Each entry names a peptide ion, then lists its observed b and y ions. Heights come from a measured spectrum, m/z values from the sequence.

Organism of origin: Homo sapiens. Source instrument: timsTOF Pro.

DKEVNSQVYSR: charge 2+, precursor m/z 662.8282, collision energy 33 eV
425.214=91 (y3);472.240=100 (b4);524.283=53 (y4);652.341=69 (y5);673.315=56 (b6);739.373=37 (y6);853.416=64 (y7);952.485=59 (y8)
1063.505=52 (b9);1081.527=59 (y9)

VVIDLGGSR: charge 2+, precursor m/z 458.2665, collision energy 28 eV
262.151=25 (y2);376.194=23 (y4);489.278=44 (y5);604.305=66 (y6);717.389=100 (y7);816.457=23 (y8)

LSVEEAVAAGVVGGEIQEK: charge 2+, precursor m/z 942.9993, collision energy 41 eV
404.214=62 (y3);429.234=73 (b4);517.298=46 (y4);558.277=42 (b5);629.314=77 (b6);703.362=29 (y6);728.383=42 (b7);760.384=34 (y7)
799.420=51 (b8);859.452=47 (y8);870.457=51 (b9);927.478=39 (b10);958.520=35 (y9);1015.542=100 (y10);1026.547=37 (b11);1086.579=47 (y11)
1125.615=57 (b12);1157.616=36 (y12);1239.658=21 (b14);1256.684=60 (y13);1456.764=32 (y15)

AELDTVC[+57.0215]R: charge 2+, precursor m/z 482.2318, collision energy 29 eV
335.150=59 (y2);429.198=39 (b4);434.218=47 (y3);535.266=100 (y4);650.293=77 (y5);763.377=75 (y6);892.419=35 (y7)

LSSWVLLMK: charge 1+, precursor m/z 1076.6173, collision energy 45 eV
391.237=50 (y3);504.321=43 (y4);573.303=100 (b5);603.390=80 (y5);686.387=61 (b6);799.471=46 (b7);930.512=52 (b8)

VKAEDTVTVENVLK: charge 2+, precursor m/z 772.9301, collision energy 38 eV
299.208=77 (b3);428.250=62 (b4);473.308=49 (y4);543.277=62 (b5);602.351=36 (y5);644.325=54 (b6);701.419=74 (y6);743.393=42 (b7)
802.467=35 (y7);844.441=34 (b8);901.535=36 (y8);943.509=35 (b9);1002.583=100 (y9);1072.552=35 (b10);1117.610=52 (y10);1186.595=56 (b11)
1317.690=42 (y12);1398.747=14 (b13)

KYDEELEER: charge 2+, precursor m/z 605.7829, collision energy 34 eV
292.166=11 (b2);304.162=23 (y2);407.193=15 (b3);433.204=14 (y3);536.235=10 (b4);546.288=27 (y4);665.278=10 (b5);675.331=25 (y5)
778.362=9 (b6);804.373=62 (y6);907.404=7 (b7);919.400=100 (y7);1036.447=5 (b8);1082.464=66 (y8)

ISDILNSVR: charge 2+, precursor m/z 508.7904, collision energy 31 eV
316.150=84 (b3);429.234=100 (b4);475.262=83 (y4);542.318=50 (b5);656.361=56 (b6);903.489=55 (y8)

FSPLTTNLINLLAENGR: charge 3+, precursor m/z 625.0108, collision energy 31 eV
346.183=71 (y3);445.245=73 (b4);475.226=100 (y4);546.263=16 (y5);546.292=34 (b5);659.347=58 (y6);761.383=60 (b7);772.431=61 (y7)
874.467=56 (b8);886.474=62 (y8);999.558=75 (y9);1327.733=27 (y12)

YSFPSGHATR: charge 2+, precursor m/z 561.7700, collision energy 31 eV
347.204=33 (y3);484.263=40 (y4);541.284=54 (y5);628.316=46 (y6);725.369=100 (y7);847.373=39 (b8);872.437=31 (y8);959.469=38 (y9)